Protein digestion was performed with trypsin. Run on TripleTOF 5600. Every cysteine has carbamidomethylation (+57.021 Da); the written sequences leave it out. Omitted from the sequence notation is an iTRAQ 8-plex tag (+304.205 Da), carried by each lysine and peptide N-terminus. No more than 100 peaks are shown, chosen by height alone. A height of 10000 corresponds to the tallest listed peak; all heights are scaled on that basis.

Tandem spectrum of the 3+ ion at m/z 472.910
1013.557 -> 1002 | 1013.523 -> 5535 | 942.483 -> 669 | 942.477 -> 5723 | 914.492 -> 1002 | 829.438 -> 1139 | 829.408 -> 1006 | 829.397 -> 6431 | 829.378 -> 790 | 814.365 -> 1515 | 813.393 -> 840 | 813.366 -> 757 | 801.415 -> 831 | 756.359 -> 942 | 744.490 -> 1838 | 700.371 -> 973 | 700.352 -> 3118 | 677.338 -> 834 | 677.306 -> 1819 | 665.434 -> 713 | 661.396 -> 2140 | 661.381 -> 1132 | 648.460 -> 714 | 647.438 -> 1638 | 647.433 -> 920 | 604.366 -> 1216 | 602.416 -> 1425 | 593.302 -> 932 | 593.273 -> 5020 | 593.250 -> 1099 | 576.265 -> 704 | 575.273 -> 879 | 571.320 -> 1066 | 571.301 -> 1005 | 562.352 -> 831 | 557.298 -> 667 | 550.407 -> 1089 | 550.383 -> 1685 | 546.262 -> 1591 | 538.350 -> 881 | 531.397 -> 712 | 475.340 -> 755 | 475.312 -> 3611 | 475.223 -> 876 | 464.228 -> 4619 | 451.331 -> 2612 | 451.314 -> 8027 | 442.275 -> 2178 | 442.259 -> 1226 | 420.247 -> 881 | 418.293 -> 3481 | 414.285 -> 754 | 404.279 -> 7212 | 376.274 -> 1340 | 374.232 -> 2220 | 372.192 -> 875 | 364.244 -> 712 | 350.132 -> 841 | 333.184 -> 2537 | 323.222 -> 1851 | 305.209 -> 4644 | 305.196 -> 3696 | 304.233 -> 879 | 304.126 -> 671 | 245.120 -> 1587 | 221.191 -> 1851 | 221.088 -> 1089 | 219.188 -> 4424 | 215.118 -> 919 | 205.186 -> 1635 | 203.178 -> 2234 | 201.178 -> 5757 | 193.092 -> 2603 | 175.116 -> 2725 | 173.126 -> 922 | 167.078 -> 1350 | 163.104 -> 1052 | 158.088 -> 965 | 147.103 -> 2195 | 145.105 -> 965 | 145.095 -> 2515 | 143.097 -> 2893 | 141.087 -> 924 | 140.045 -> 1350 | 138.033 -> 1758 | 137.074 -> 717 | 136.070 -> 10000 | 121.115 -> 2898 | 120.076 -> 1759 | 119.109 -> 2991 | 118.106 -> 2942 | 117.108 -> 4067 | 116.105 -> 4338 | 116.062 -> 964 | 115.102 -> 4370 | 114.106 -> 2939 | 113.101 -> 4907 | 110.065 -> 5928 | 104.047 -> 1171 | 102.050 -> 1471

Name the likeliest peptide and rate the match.
VAEGYEMASR - 99%

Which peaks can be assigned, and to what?
114.106 reporter ion, 115.102 reporter ion, 116.105 reporter ion, 117.108 reporter ion, 118.106 reporter ion, 119.109 reporter ion, 121.115 reporter ion, 175.116 y1, 245.120 y2-NH3, 305.209 intact tag, 333.184 y3, 404.279 b1, 464.228 y4, 475.312 b2, 593.273 y5, 604.366 b3, 661.381 b4, 813.366 y7